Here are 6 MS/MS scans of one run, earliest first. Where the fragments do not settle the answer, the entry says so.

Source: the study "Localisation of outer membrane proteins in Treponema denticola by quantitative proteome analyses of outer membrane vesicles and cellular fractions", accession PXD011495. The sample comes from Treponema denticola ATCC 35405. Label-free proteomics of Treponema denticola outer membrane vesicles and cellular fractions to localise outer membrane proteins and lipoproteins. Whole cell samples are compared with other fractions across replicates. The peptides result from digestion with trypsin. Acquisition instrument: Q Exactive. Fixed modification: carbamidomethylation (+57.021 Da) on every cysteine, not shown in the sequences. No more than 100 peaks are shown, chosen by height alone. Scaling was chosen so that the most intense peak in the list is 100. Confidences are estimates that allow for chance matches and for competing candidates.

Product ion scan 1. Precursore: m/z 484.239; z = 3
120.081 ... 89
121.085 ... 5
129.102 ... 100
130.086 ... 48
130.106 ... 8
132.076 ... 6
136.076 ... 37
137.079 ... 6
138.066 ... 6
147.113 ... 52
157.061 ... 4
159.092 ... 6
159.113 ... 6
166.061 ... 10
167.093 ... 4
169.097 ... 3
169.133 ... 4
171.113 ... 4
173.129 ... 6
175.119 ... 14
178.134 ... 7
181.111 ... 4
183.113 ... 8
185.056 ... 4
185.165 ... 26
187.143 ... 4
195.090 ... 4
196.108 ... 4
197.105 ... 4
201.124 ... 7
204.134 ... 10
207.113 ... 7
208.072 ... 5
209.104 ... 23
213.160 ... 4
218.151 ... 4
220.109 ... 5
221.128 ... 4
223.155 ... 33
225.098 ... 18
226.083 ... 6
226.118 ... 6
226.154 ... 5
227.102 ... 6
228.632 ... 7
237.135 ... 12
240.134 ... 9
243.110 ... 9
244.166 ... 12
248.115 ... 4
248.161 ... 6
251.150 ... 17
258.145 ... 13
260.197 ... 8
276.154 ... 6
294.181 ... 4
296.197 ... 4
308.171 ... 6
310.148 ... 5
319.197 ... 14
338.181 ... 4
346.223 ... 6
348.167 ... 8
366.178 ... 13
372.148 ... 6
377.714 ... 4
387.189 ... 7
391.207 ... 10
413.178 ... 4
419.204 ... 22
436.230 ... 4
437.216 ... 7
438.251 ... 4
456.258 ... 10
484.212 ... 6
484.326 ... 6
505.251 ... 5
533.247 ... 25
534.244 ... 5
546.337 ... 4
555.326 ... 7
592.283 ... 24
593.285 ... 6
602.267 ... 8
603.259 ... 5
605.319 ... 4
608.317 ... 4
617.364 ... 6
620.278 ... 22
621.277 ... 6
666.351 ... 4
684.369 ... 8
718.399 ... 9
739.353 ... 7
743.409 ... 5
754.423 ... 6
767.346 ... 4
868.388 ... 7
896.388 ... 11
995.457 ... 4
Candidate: (+42.01)-RGYNSFEVHATK - leaning
Peaks accounted for: 147.113 -> y_1+, 248.161 -> y_2+, 319.197 -> y_3+, 456.258 -> y_4+, 228.632 -> y_4++, 555.326 -> y_5+, 684.369 -> y_6+, 419.204 -> b_3+, 533.247 -> b_4+, 620.278 -> b_5+, 767.346 -> b_6+, 896.388 -> b_7+, 995.457 -> b_8+, 129.102 -> y_1-H2O+, 130.086 -> y_1-NH3+, 666.351 -> y_6-H2O+, 602.267 -> b_5-H2O+, 391.207 -> a_3+, 505.251 -> a_4+, 592.283 -> a_5+, 739.353 -> a_6+, 868.388 -> a_7+, 308.171 -> int VHA, 348.167 -> int EVH-H2O, 366.178 -> int EVH, 437.216 -> int EVHA, 120.081 -> imm F, 136.076 -> imm Y, 121.085 -> imm F 13C, 130.106 -> y_1-H2O+ 13C, 137.079 -> imm Y 13C, 593.285 -> a_5+ 13C, 621.277 -> b_5+ 13C

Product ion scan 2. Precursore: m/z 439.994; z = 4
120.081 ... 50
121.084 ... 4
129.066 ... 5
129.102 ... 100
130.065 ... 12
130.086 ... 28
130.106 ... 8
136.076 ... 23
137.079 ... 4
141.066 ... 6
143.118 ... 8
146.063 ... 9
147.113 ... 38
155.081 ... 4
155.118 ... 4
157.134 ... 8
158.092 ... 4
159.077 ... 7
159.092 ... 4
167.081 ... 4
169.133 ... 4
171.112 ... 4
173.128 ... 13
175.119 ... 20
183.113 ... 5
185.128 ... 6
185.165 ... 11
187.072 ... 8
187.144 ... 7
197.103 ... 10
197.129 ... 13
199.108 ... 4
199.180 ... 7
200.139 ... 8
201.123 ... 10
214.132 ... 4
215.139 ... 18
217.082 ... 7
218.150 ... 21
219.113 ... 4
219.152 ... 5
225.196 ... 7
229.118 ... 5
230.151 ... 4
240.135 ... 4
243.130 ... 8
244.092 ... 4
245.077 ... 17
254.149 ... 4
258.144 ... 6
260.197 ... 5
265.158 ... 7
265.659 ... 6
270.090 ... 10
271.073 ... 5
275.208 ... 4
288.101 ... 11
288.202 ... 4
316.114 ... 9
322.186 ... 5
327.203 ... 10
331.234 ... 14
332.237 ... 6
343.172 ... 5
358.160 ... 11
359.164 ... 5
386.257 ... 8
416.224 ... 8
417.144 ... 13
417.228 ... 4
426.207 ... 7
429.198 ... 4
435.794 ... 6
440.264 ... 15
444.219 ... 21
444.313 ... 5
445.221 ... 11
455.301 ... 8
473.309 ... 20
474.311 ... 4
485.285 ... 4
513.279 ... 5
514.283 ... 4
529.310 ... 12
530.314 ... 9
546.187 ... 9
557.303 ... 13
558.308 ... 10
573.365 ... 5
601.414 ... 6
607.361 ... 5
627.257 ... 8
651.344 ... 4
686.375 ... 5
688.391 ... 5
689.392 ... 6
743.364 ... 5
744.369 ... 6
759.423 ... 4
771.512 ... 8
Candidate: (+42.01)-MNEEVEIVGIKPTKK - fairly confident
Mods: acetylation on the N-terminus | Theoretical neutral mass: 1755.9441 Da | Share of listed intensity explained: 33% | Taxon: Treponema denticola | Order taken from the database: M1-N2, V5-I7, G9-K11, P12-T13
Peaks accounted for: 147.113 -> y_1+, 275.208 -> y_2+, 473.309 -> y_4+, 771.512 -> y_7+, 386.257 -> y_7++, 435.794 -> y_8++, 288.101 -> b_2+, 417.144 -> b_3+, 546.187 -> b_4+, 129.102 -> y_1-H2O+, 130.086 -> y_1-NH3+, 455.301 -> y_4-H2O+, 270.090 -> b_2-H2O+, 271.073 -> b_2-NH3+, 146.063 -> a_1+, 327.203 -> int KPT, 358.160 -> int EEV, 130.106 -> y_1-H2O+ 13C, 359.164 -> int EEV 13C, 474.311 -> y_4+ 13C

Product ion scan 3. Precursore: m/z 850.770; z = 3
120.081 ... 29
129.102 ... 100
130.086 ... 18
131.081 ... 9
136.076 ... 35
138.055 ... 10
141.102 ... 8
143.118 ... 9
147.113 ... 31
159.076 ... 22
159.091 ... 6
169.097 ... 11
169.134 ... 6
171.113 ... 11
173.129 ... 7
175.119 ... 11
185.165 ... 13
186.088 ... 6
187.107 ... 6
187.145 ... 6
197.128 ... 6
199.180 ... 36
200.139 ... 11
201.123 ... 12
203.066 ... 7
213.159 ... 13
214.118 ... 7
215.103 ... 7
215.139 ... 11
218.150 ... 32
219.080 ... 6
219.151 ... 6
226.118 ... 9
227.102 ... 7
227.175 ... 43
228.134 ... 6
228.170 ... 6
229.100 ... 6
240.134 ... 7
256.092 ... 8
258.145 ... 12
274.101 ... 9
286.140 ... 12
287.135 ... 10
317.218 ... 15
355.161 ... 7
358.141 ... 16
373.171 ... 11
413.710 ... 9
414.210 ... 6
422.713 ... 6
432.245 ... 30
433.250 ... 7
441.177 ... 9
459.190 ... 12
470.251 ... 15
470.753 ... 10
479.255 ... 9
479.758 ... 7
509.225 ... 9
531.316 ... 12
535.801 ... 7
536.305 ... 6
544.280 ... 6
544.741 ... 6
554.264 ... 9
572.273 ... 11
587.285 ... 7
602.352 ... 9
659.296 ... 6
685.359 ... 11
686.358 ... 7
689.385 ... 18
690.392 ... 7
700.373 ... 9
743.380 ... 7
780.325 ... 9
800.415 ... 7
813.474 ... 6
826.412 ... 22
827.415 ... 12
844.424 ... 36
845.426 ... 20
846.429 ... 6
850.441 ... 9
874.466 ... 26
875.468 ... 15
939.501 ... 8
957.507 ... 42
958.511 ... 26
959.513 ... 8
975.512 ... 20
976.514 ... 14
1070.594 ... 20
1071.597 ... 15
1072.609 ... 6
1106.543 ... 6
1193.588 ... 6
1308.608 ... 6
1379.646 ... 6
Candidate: SAVKPMETILVADSMTGQSAVDVAK at M+2 - confident
Mods: none | Theoretical neutral mass: 2547.2924 Da | Share of listed intensity explained: 81% | Taxon: Treponema denticola | Order taken from the database: S1-A2, K4-E7, G17-Q18
Peaks accounted for: 147.113 -> y_1+, 218.150 -> y_2+, 317.218 -> y_3+, 432.245 -> y_4+, 531.316 -> y_5+, 602.352 -> y_6+, 689.385 -> y_7+, 874.466 -> y_9+, 975.512 -> y_10+, 1106.543 -> y_11+, 1193.588 -> y_12+, 1308.608 -> y_13+, 1379.646 -> y_14+, 159.076 -> b_2+, 258.145 -> b_3+, 743.380 -> b_7+, 844.424 -> b_8+, 422.713 -> b_8++, 957.507 -> b_9+, 479.255 -> b_9++, 1070.594 -> b_10+, 535.801 -> b_10++, 129.102 -> y_1-H2O+, 130.086 -> y_1-NH3+, 200.139 -> y_2-H2O+, 201.123 -> y_2-NH3+, 800.415 -> y_8-NH3+, 240.134 -> b_3-H2O+, 826.412 -> b_8-H2O+, 413.710 -> b_8-H2O++, 939.501 -> b_9-H2O+, 470.251 -> b_9-H2O++, 131.081 -> a_2+, 143.118 -> int AV-CO, 171.113 -> int AV, 185.165 -> int LV-CO, 186.088 -> int GQ, 187.107 -> int VD-CO, 187.145 -> int TI-CO, 197.128 -> int TI-H2O, 199.180 -> int IL-CO, 203.066 -> int DS, 213.159 -> int LV, 215.103 -> int VD, 215.139 -> int TI, 219.080 -> int SM, 227.175 -> int IL, 228.170 -> int VK, 229.100 -> int PM, 256.092 -> int ADS-H2O, 274.101 -> int ADS, 286.140 -> int VAD, 287.135 -> int TGQ, 358.141 -> int PME, 373.171 -> int VADS, 459.190 -> int PMET, 572.273 -> int PMETI, 685.359 -> int PMETIL, 219.151 -> y_2+ 13C, 414.210 -> b_8-H2O++ 13C, 433.250 -> y_4+ 13C, 470.753 -> b_9-H2O++ 13C, 479.758 -> b_9++ 13C, 536.305 -> b_10++ 13C, 686.358 -> int PMETIL 13C, 690.392 -> y_7+ 13C, 827.415 -> b_8-H2O+ 13C, 845.426 -> b_8+ 13C, 846.429 -> b_8+ 13C2, 875.468 -> y_9+ 13C, 958.511 -> b_9+ 13C, 959.513 -> b_9+ 13C2, 976.514 -> y_10+ 13C, 1071.597 -> b_10+ 13C, 1072.609 -> b_10+ 13C2

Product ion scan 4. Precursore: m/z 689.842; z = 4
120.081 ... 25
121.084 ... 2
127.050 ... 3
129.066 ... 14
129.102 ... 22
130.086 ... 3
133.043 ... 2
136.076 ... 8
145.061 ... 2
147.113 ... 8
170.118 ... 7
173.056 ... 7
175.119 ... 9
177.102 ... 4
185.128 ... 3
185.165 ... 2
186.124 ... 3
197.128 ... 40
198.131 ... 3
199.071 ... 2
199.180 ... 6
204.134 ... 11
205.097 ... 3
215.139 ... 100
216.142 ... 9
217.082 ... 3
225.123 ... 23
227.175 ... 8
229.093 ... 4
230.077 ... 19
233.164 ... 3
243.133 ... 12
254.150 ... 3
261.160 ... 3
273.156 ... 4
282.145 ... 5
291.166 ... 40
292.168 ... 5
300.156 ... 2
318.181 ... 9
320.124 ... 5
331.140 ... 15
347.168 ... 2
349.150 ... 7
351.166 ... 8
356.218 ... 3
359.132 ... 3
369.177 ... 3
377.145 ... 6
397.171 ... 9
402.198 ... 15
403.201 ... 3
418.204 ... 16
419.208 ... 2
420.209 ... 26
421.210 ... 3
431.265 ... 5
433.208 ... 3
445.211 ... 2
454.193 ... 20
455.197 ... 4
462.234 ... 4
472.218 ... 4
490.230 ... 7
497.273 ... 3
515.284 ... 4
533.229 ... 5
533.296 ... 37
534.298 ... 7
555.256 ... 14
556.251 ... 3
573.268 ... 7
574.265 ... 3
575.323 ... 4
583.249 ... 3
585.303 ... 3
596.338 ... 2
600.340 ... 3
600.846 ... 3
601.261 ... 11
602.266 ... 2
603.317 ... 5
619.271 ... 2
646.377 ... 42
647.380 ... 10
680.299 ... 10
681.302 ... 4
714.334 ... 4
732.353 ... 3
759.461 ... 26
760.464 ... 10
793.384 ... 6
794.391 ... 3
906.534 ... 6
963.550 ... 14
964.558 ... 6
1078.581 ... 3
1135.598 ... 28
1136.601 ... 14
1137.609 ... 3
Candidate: AGYKPGKDVVIALDCASSELFDAGDR at M+2 - fairly confident
Mods: only the fixed ones | Theoretical neutral mass: 2753.3330 Da | Share of listed intensity explained: 12% | Taxon: Treponema denticola | Order taken from the database: A1-G2, Y3-A12, L13-E19, G24-D25
Peaks accounted for: 175.119 -> y_1+, 347.168 -> y_3+, 418.204 -> y_4+, 533.229 -> y_5+, 680.299 -> y_6+, 793.384 -> y_7+, 129.066 -> b_2+, 600.340 -> b_12++, 120.081 -> imm F, 133.043 -> imm C(cam), 136.076 -> imm Y, 121.084 -> imm F 13C, 419.208 -> y_4+ 13C, 600.846 -> b_12++ 13C, 681.302 -> y_6+ 13C, 794.391 -> y_7+ 13C

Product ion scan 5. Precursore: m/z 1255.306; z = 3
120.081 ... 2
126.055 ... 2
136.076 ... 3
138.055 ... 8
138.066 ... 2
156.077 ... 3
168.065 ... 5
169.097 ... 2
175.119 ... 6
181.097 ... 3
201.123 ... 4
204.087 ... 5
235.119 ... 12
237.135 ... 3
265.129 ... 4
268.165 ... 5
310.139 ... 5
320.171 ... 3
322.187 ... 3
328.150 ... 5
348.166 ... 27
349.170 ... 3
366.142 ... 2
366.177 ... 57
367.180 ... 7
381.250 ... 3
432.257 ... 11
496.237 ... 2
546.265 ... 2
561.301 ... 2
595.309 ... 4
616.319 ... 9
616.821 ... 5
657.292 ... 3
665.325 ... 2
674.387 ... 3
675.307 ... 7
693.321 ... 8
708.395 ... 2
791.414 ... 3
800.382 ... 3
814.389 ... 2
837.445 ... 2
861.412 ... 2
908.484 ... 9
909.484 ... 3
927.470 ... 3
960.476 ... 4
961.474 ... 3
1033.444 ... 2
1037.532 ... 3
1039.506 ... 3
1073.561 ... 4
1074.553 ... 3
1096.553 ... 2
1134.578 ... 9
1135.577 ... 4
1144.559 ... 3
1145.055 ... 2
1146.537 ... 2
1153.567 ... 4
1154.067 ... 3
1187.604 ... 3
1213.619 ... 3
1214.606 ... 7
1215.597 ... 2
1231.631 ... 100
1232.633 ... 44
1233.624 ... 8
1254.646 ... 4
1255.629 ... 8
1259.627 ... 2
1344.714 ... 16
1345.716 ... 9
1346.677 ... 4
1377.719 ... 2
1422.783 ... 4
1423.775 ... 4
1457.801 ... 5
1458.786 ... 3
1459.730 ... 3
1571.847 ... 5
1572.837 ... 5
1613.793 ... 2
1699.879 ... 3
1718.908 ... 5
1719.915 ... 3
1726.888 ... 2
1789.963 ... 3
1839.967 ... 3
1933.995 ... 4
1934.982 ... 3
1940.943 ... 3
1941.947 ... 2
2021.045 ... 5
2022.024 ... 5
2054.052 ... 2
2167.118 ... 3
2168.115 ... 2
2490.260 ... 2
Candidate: EVHPTEPAVITVGQFHSGSAFNIIPPEAYLEGTVR at M+1 - confident
Mods: none | Theoretical neutral mass: 3761.9053 Da | Share of listed intensity explained: 77% | Taxon: Treponema denticola | Order taken from the database: E1-H3, P4-E6, P7-A8, T11-V12, G13-H16, G18-S19, G32-V34
Peaks accounted for: 175.119 -> y_1+, 432.257 -> y_4+, 561.301 -> y_5+, 674.387 -> y_6+, 837.445 -> y_7+, 908.484 -> y_8+, 1037.532 -> y_9+, 1134.578 -> y_10+, 1231.631 -> y_11+, 616.319 -> y_11++, 1344.714 -> y_12+, 1457.801 -> y_13+, 1571.847 -> y_14+, 1718.908 -> y_15+, 1789.963 -> y_16+, 1933.995 -> y_18+, 2021.045 -> y_19+, 2490.260 -> y_23+, 366.177 -> b_3+, 693.321 -> b_6+, 861.412 -> b_8+, 960.476 -> b_9+, 1073.561 -> b_10+, 1096.553 -> b_21++, 1153.567 -> b_22++, 1213.619 -> y_11-H2O+, 1214.606 -> y_11-NH3+, 348.166 -> b_3-H2O+, 546.265 -> b_5-H2O+, 675.307 -> b_6-H2O+, 1144.559 -> b_22-H2O++, 201.123 -> a_2+, 665.325 -> a_6+, 169.097 -> int PA, 235.119 -> int HP, 237.135 -> int VH, 268.165 -> int PAV, 310.139 -> int PTE-H2O, 328.150 -> int PTE, 381.250 -> int PAVI, 496.237 -> int PTEPA, 595.309 -> int PTEPAV, 120.081 -> imm F, 136.076 -> imm Y, 349.170 -> b_3-H2O+ 13C, 367.180 -> b_3+ 13C, 616.821 -> y_11++ 13C, 909.484 -> y_8+ 13C, 961.474 -> b_9+ 13C, 1135.577 -> y_10+ 13C, 1145.055 -> b_22-H2O++ 13C, 1154.067 -> b_22++ 13C, 1232.633 -> y_11+ 13C, 1345.716 -> y_12+ 13C, 1572.837 -> y_14+ 13C, 1719.915 -> y_15+ 13C, 1934.982 -> y_18+ 13C

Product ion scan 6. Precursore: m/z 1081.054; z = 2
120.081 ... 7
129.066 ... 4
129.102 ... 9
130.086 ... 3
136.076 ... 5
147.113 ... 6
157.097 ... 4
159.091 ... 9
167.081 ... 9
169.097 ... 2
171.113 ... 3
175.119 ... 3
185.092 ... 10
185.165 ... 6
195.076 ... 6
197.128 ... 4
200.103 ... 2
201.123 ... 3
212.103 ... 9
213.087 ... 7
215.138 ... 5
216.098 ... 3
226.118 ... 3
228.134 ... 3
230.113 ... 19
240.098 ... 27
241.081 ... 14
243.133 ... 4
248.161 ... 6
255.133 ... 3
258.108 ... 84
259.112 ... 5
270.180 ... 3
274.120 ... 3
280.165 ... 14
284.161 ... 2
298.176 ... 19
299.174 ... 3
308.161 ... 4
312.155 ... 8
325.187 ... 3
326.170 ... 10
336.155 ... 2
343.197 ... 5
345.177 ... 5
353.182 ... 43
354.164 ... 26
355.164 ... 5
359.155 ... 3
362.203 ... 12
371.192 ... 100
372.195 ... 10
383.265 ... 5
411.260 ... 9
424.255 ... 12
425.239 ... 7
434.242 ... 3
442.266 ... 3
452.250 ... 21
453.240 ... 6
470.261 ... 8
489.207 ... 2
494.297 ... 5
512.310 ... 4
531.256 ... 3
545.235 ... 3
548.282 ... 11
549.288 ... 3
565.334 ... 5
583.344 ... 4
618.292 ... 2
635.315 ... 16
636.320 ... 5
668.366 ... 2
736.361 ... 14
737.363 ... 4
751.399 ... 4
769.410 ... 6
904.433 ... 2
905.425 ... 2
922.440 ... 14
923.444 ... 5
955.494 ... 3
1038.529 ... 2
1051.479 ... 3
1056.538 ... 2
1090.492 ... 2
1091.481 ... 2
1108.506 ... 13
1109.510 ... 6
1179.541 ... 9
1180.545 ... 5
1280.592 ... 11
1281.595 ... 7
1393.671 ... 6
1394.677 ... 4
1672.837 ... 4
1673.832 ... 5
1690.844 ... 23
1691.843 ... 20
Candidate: QELVPSLLTAGEWTSWNTK at M+1 - confident
Mods: none | Theoretical neutral mass: 2159.0899 Da | Share of listed intensity explained: 82% | Taxon: Treponema denticola | Order taken from the database: Q1-E2, P5-L7
Peaks accounted for: 147.113 -> y_1+, 248.161 -> y_2+, 362.203 -> y_3+, 548.282 -> y_4+, 635.315 -> y_5+, 736.361 -> y_6+, 922.440 -> y_7+, 1051.479 -> y_8+, 1108.506 -> y_9+, 1179.541 -> y_10+, 1280.592 -> y_11+, 1393.671 -> y_12+, 1690.844 -> y_15+, 258.108 -> b_2+, 371.192 -> b_3+, 470.261 -> b_4+, 129.102 -> y_1-H2O+, 130.086 -> y_1-NH3+, 345.177 -> y_3-NH3+, 531.256 -> y_4-NH3+, 618.292 -> y_5-NH3+, 904.433 -> y_7-H2O+, 1090.492 -> y_9-H2O+, 1091.481 -> y_9-NH3+, 1672.837 -> y_15-H2O+, 240.098 -> b_2-H2O+, 241.081 -> b_2-NH3+, 353.182 -> b_3-H2O+, 354.164 -> b_3-NH3+, 452.250 -> b_4-H2O+, 230.113 -> a_2+, 343.197 -> a_3+, 442.266 -> a_4+, 129.066 -> int AG, 157.097 -> int PS-CO, 167.081 -> int PS-H2O, 185.092 -> int PS, 197.128 -> int VP, 201.123 -> int SL, 215.138 -> int LT, 216.098 -> int NT, 243.133 -> int EL, 274.120 -> int SW, 280.165 -> int PSL-H2O, 284.161 -> int VPS, 298.176 -> int PSL, 359.155 -> int TAGE, 411.260 -> int PSLL, 489.207 -> int TSWN, 512.310 -> int PSLLT, 583.344 -> int PSLLTA, 159.091 -> imm W, 259.112 -> b_2+ 13C, 355.164 -> b_3-NH3+ 13C, 372.195 -> b_3+ 13C, 549.288 -> y_4+ 13C, 636.320 -> y_5+ 13C, 737.363 -> y_6+ 13C, 923.444 -> y_7+ 13C, 1109.510 -> y_9+ 13C, 1180.545 -> y_10+ 13C, 1281.595 -> y_11+ 13C, 1394.677 -> y_12+ 13C, 1673.832 -> y_15-H2O+ 13C, 1691.843 -> y_15+ 13C